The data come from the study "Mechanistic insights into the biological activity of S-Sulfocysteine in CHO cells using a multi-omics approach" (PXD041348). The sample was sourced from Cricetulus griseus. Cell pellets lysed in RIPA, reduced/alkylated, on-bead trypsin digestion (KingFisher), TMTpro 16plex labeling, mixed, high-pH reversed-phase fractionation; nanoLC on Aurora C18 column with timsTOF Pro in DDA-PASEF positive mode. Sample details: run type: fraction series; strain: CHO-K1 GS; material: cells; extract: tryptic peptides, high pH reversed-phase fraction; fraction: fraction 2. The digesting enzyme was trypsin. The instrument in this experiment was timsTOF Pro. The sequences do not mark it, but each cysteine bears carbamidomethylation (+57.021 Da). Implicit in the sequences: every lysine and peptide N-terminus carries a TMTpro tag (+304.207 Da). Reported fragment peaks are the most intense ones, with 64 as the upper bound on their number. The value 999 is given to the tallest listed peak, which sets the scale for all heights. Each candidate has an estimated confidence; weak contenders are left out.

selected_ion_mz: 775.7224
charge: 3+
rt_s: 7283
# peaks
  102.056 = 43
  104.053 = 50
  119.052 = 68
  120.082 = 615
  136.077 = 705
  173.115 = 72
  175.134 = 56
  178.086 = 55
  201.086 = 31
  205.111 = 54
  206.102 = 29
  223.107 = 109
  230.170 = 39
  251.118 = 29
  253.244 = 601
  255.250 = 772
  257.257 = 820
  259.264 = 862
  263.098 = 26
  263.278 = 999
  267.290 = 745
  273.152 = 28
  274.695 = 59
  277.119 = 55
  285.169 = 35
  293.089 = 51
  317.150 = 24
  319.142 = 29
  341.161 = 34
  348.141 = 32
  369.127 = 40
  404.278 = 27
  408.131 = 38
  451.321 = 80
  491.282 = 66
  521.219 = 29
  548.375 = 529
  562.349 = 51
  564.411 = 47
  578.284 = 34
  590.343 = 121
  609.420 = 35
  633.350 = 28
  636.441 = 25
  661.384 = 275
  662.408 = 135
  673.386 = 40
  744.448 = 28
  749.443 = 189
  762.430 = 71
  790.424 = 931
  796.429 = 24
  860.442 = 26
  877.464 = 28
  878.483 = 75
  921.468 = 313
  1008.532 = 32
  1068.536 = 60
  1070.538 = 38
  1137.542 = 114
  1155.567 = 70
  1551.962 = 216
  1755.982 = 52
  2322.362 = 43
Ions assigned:
imm E: 102.056
imm M: 104.053
imm F: 120.082
imm Y: 136.077
internal AE: 201.086
y2 2+: 274.695
y1: 451.321
b2: 491.282
y2: 548.375
a3: 562.349
b3: 590.343
b4: 661.384
y3: 662.408
y4: 749.443
a5: 762.430
b5: 790.424
y5: 878.483
b6: 921.468
b7: 1068.536
b8-H2O: 1137.542
b8: 1155.567
Shortlist:
  GEVAEMFSYEESNPK - very high
Chemical formula: C90[13C]14H159N19[15N]4O34S | Error: -1.6 ppm | Backbone bonds with an ion: 12 of 14 | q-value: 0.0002 | Source protein: Minor histocompatibility antigen H13 (I79_008888, G3HEA9) | Neutral mass: 2324.145 Da | Residues whose order the peaks leave open: G1-E2, Y9-E10